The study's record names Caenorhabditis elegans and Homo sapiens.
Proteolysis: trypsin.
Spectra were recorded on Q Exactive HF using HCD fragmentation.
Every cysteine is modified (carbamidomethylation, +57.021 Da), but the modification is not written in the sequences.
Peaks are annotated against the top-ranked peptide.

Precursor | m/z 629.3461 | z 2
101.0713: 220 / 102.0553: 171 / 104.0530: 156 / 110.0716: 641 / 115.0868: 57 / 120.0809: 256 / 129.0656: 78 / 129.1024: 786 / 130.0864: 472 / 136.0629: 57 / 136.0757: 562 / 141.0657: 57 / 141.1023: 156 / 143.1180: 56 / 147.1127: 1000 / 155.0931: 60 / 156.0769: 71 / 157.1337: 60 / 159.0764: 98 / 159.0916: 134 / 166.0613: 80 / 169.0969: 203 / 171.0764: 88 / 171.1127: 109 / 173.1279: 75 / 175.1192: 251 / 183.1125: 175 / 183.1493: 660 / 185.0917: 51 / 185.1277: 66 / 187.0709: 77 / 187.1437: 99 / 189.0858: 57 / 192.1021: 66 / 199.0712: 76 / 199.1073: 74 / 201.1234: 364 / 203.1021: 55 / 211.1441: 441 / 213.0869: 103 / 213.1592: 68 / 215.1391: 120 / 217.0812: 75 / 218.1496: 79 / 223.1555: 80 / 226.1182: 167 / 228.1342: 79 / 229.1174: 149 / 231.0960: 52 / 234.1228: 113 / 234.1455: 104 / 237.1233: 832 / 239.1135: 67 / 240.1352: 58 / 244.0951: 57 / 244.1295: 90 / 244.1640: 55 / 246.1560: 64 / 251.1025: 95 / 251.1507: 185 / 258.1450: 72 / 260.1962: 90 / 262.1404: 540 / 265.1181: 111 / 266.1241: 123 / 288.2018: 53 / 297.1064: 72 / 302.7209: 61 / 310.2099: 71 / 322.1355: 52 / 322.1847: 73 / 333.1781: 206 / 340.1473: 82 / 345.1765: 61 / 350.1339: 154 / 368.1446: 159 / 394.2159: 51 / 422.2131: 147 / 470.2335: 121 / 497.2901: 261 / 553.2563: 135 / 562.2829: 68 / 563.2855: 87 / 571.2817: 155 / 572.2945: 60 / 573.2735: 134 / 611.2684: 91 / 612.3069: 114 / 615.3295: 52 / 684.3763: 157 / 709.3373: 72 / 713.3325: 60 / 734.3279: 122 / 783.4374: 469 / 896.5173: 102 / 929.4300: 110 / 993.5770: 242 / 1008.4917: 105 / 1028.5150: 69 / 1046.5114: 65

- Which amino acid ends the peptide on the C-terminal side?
  Lysine [K].

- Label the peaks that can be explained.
  147.11 (y1 +K); 333.18 (y3 +GE); 470.23 (y4 +H); 571.28 (y5 +T); 684.38 (y6 +I); 783.44 (y7 +V); 896.52 (y8 +I); 993.58 (y9 +P); 497.29 (y9²⁺); 265.12 (b2 +TY); 129.10 (y1-H2O); 130.09 (y1-NH3); 258.15 (y2-H2O); 237.12 (a2); 310.21 (internal-PIV); 102.06 (imm. E); 110.07 (imm. H); 136.08 (imm. Y)

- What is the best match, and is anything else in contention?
  TYPIVITHGEK (prob. 99%)

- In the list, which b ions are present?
  b2.

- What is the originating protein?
  Inhibitor of nuclear factor kappa-B kinase epsilon subunit homolog 1 (ikke-1, P32742, Caenorhabditis elegans), residues 8 to 18.